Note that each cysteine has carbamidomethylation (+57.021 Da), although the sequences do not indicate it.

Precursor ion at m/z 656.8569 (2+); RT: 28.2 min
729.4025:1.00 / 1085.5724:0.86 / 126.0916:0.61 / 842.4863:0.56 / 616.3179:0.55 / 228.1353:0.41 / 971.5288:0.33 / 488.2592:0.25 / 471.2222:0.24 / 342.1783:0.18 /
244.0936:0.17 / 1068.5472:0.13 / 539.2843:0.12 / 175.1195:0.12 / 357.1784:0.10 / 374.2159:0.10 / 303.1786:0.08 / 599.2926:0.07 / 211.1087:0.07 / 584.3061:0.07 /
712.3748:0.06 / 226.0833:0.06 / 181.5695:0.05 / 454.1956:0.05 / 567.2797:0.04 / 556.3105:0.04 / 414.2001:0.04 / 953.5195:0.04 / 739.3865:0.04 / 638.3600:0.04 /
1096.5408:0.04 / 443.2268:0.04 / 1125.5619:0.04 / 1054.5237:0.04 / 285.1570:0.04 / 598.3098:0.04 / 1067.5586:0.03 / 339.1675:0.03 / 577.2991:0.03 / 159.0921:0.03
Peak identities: 175.1195 = y1 +R, 303.1786 = y2 +Q, 374.2159 = y3 +A, 488.2592 = y4 +N, 616.3179 = y5 +Q, 729.4025 = y6 +I, 842.4863 = y7 +I, 971.5288 = y8 +E, 1085.5724 = y9 +N, 228.1353 = b2 +GK[+42.0106], 342.1783 = b3 +N, 471.2222 = b4 +E, 584.3061 = b5 +I, 599.2926 = y5-NH3, 712.3748 = y6-NH3, 953.5195 = y8-H2O, 1067.5586 = y9-H2O, 1068.5472 = y9-NH3, 211.1087 = b2-NH3, 454.1956 = b4-NH3, 567.2797 = b5-NH3, 443.2268 = a4, 556.3105 = a5, 226.0833 = internal NE-H2O, 244.0936 = internal NE, 285.1570 = internal K[+42.0106]N, 339.1675 = internal NEI-H2O, 357.1784 = internal NEI, 414.2001 = internal K[+42.0106]NE, 126.0916 = K(ac)-NH3 immonium
Hits:
#1 GK[+42.0106]NEIIQNAQR: 99%
Elemental formula: C54H93N19O19 | Monoisotopic mass: 1311.6895 Da | Precursor mass error: +7.4 ppm | Backbone bonds with an ion: 9 of 10 | Source protein: DNA-directed RNA polymerase II subunit RPB1 (RPO21, P04050) | Location: 1002-1012

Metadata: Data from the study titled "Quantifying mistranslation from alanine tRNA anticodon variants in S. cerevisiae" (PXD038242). The sample was sourced from Saccharomyces cerevisiae. The sample: material: cells; medium: medium lacking leucine and uracil. Proteins were subjected to digestion with trypsin. For these measurements the instrument was Orbitrap Eclipse and fragmentation was done by HCD.